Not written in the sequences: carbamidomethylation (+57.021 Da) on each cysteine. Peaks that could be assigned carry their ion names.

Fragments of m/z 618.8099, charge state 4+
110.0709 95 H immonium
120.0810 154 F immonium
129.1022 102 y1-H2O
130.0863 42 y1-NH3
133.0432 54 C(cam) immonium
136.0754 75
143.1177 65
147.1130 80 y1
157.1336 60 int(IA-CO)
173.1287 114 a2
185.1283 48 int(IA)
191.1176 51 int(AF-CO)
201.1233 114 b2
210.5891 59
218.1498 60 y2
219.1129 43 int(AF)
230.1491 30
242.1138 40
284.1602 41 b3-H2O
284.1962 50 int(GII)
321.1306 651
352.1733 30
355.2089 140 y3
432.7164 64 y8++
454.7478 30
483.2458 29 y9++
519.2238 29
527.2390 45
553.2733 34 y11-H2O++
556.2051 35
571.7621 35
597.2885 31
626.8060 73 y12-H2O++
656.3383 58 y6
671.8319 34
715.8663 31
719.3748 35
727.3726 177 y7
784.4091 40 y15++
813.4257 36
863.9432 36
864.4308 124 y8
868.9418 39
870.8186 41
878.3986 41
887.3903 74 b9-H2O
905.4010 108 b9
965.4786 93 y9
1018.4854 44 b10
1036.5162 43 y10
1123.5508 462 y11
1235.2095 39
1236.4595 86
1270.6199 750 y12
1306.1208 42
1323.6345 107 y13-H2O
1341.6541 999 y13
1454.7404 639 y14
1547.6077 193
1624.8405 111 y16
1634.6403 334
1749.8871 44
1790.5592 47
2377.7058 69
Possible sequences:
- LSTAVDCTGIIAFSATHASVDHAK	99%
Calculated monoisotopic mass: 2471.2115 Da
From protein: C1q-like venom protein (C1q-VP, B8Y9E0)
Residues: 37-60
Residues the ladder does not order: L1-S2, T3-T8, S19-D21

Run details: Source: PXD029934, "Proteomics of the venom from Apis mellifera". Material from Apis mellifera was analysed. Sample details: material: crude venom. The peptides come from proteins digested with trypsin. The data come from Q Exactive HF-X.